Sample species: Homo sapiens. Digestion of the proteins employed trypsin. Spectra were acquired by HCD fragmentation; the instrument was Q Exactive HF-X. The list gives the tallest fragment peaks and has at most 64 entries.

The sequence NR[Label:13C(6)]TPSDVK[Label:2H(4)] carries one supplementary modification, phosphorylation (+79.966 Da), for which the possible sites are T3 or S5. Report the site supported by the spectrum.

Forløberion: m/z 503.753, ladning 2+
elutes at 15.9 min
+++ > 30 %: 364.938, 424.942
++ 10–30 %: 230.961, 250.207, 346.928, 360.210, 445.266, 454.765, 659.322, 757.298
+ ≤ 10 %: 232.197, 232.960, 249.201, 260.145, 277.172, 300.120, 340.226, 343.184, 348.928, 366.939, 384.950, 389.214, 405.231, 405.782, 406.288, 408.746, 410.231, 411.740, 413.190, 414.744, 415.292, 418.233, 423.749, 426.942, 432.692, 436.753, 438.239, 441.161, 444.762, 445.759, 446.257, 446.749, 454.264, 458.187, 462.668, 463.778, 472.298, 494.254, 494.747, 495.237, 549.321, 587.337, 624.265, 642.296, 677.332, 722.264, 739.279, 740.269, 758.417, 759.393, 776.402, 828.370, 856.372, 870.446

T3, not S5, is consistent with b3 at 458.187 and y5 at 549.321. The peptide is NR[Label:13C(6)]T[Phospho]PSDVK[Label:2H(4)], with the modification on T3.

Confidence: 0.98
Annotation:
m/z 250.207: y2
m/z 659.322: b6-H3PO4
m/z 757.298: b6
m/z 454.765: precursor-H3PO4++
m/z 360.210: b3-H3PO4
m/z 458.187: b3
m/z 549.321: y5
m/z 740.269: b6-NH3
m/z 277.172: b2
m/z 856.372: b7
m/z 495.237: precursor-NH3++
m/z 232.197: y2-H2O
m/z 441.161: b3-NH3
m/z 624.265: b5-H2O
m/z 260.145: b2-NH3
m/z 300.120: PSD internal
m/z 494.747: precursor-H2O++
m/z 828.370: a7